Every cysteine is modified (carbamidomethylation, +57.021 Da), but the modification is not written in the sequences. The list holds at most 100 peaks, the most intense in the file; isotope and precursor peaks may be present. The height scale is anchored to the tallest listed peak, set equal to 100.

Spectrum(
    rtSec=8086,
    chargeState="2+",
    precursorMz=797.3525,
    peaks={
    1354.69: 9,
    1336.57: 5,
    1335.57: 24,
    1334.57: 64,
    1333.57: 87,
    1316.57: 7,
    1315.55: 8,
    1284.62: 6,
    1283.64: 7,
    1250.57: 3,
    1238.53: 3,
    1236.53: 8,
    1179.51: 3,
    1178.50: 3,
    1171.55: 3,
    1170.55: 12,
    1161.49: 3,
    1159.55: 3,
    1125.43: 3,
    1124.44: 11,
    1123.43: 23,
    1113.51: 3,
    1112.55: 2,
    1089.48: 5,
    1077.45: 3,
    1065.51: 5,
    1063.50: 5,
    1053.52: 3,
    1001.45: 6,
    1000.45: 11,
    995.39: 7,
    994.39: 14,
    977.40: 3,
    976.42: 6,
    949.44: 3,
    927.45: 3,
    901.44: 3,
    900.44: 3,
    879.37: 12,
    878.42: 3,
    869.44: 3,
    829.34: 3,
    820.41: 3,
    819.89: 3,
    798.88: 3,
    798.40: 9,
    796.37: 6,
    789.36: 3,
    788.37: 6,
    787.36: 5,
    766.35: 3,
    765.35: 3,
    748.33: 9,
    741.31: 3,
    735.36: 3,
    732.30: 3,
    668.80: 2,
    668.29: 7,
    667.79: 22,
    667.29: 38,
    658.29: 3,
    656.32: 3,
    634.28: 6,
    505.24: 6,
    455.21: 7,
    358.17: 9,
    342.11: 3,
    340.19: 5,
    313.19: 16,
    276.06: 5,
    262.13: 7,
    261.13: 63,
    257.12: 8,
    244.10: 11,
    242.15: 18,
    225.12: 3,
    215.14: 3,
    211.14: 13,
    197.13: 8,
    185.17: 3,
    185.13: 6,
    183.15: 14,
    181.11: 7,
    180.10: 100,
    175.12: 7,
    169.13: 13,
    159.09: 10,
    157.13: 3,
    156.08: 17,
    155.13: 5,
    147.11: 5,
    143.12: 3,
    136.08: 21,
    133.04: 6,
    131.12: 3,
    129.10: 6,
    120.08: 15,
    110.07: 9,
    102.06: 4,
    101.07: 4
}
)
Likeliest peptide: IM[Oxidation]PLEDMNEFTTH
Conf.: confident
Theoretical neutral mass: 1592.6851 Da; Explained intensity: 55%; Species: Homo sapiens; Measured neutral mass: 1592.690 Da; Order taken from the database: I1-M2
Peak labels:
156.08	y1
257.12	y2
505.24	y4
634.28	y5
748.33	y6
879.37	y7
994.39	y8
1123.43	y9
1333.57	y11
667.29	y11^2
261.13	b2
358.17	b3
1236.53	b10
1315.55	y11-18
1316.57	y11-17
658.29	y11-18^2
732.30	y12-17^2
197.13	b2-64
765.35	p-64^2
183.15	int PL-28
211.14	int PL
340.19	int PLE
455.21	int PLED
102.06	imm(E)
110.07	imm(H)
120.08	imm(F)
262.13	b2 M+1
667.79	y11^2 M+1
668.29	y11^2 M+2
995.39	y8 M+1
1124.44	y9 M+1
1334.57	y11 M+1
1335.57	y11 M+2
1336.57	y11 M+3

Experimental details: Species sampled: Homo sapiens. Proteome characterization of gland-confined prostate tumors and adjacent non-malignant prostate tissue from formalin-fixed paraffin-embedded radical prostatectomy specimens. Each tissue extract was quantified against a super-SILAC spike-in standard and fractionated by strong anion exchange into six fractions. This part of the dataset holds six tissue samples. Sample conditions: material: FFPE prostate tissue; extract: whole cell protein extract; method: super-SILAC spike-in, SAX fractionation, Q Exactive. Fragmentation by HCD.